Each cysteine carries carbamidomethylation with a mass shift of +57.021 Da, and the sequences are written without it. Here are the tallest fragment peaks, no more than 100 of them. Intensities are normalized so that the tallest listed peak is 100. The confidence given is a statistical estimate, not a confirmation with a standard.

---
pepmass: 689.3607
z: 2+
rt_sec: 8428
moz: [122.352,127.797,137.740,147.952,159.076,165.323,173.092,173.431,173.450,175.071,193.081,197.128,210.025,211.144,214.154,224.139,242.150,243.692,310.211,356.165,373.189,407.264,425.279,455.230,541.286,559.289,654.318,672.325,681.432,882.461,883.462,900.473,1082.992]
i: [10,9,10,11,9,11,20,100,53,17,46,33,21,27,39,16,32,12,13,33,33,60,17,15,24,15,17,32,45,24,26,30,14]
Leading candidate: QLMVSMPLLTASS
Estimated probability: 0.90
Runners-up: none close
Modified residues: none | Elemental formula: C59H104N14O19S2 | Error: +1.8 ppm | Share of listed intensity explained: 47% | Backbone bonds with an ion: 5 of 12 | Source protein: PIH1 domain-containing protein 1 (Pih1d1, Q9CQJ2) | Order taken from the database: Q1-L2, V4-S5, M6-L8, L9-A11
Fragment matches: 159.076 int(AS), 173.092 int(TA), 175.071 y2-H2O, 193.081 y2, 211.144 int(PL), 214.154 a2, 224.139 b2-H2O, 242.150 b2, 356.165 b3-NH3, 373.189 b3, 455.230 b4-NH3, 559.289 b5, 672.325 b6-H2O, 882.461 b8-H2O, 883.462 b8-H2O 13C, 900.473 b8

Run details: Taxonomy: Mus musculus. The sample: material: testis lysate; treatment: SLX/SLXL1 antibody immunoprecipitation. Protease for the digest: trypsin. The fragmentation method was HCD.